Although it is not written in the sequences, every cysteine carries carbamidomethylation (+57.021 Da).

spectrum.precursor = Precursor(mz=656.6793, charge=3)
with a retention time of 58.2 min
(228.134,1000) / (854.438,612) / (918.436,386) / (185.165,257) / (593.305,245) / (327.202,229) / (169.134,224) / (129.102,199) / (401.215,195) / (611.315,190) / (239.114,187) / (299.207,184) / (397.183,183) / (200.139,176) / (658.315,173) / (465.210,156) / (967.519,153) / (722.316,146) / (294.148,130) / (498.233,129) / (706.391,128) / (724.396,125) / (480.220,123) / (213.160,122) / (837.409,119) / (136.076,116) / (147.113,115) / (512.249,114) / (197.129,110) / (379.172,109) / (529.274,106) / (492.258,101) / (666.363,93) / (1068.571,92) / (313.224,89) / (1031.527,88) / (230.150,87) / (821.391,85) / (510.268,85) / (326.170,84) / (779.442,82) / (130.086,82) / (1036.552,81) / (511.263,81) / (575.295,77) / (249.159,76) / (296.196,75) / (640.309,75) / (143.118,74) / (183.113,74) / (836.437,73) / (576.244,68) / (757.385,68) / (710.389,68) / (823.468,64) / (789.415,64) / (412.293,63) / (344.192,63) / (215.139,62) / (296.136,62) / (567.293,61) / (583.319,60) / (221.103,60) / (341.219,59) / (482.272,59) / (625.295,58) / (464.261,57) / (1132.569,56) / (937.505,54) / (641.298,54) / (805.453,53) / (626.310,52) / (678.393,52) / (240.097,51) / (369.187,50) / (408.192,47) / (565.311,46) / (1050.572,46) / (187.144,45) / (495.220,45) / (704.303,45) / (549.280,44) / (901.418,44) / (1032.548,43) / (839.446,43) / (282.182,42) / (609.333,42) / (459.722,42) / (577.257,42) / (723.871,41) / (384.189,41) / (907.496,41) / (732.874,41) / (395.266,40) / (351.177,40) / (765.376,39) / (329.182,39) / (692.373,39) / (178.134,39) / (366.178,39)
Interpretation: GGIVLTGTHTLPVEQGNM[Oxidation]K (prob. 0.99)
Modified residues: oxidation on M18
Molecular formula: C84H142N24O28S
Monoisotopic mass: 1967.0146 Da
Precursor error: +0.7 ppm
Bonds covered: 11 of 18
Annotation: 129.102 is y1-18, 130.086 is y1-17, 147.113 is y1, 200.139 is a3, 228.134 is b3, 230.150 is y2-64, 294.148 is y2, 296.136 is internal-GTH, 299.207 is a4, 326.170 is internal-PVE, 327.202 is b4, 344.192 is y3-64, 397.183 is internal-TGTH, 401.215 is y4-64, 408.192 is y3, 459.722 is y8^2+, 465.210 is y4, 529.274 is y5-64, 576.244 is y5-17, 625.295 is internal-PVEQGN, 626.310 is y11-18^2+, 658.315 is y6-64, 704.303 is y6-18, 722.316 is y6, 757.385 is y7-64, 821.391 is y7, 854.438 is y8-64, 901.418 is y8-17, 918.436 is y8, 937.505 is b10, 967.519 is y9-64, 1031.527 is y9, 1068.571 is y10-64, 1132.569 is y10

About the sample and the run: The protein sample was treated with trypsin for digestion. For these measurements the instrument was Q Exactive and fragmentation was done by HCD.